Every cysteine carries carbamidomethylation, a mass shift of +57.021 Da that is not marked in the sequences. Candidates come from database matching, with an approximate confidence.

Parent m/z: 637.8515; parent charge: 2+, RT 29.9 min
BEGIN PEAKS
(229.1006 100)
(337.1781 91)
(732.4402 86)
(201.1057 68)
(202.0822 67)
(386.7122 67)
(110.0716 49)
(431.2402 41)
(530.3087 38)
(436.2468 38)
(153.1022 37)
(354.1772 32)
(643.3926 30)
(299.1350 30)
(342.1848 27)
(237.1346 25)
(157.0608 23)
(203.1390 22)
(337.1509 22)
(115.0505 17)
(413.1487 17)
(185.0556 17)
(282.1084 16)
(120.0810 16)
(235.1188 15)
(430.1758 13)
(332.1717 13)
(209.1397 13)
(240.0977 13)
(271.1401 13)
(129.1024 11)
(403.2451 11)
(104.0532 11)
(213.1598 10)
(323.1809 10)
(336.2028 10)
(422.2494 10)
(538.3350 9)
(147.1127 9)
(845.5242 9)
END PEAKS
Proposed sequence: SNPMLPPHVVLA, 99%
Mods: none; Calculated monoisotopic mass: 1273.6853 Da; Precursor error: +2.5 ppm; Bond coverage: 6 of 11; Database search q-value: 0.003; Neutral mass: 1273.688 Da; Termini: one end was not made by the enzyme; Order taken from the database: S1-N2, H8-V10, L11-A12
Identified fragments:
BEGIN PEAKS
(229.1006 100) "unknown"
(337.1781 91) "unknown"
(732.4402 86) "y7"
(201.1057 68) "unknown"
(202.0822 67) "b2"
(386.7122 67) "unknown"
(110.0716 49) "imm H"
(431.2402 41) "internal-PPHV"
(530.3087 38) "internal-PPHVV"
(436.2468 38) "unknown"
(153.1022 37) "unknown"
(354.1772 32) "unknown"
(643.3926 30) "internal-PPHVVL"
(299.1350 30) "b3"
(342.1848 27) "internal-PML"
(237.1346 25) "unknown"
(157.0608 23) "unknown"
(203.1390 22) "y2"
(337.1509 22) "unknown"
(115.0505 17) "unknown"
(413.1487 17) "b4-NH3"
(185.0556 17) "b2-NH3"
(282.1084 16) "b3-NH3"
(120.0810 16) "unknown"
(235.1188 15) "unknown"
(430.1758 13) "b4"
(332.1717 13) "internal-PPH"
(209.1397 13) "unknown"
(240.0977 13) "unknown"
(271.1401 13) "a3"
(129.1024 11) "unknown"
(403.2451 11) "unknown"
(104.0532 11) "imm M"
(213.1598 10) "unknown"
(323.1809 10) "unknown"
(336.2028 10) "internal-HVV"
(422.2494 10) "unknown"
(538.3350 9) "y5"
(147.1127 9) "unknown"
(845.5242 9) "y8"
END PEAKS

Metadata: Protease used: trypsin. Fragmentation was carried out by HCD, with Q Exactive as the instrument.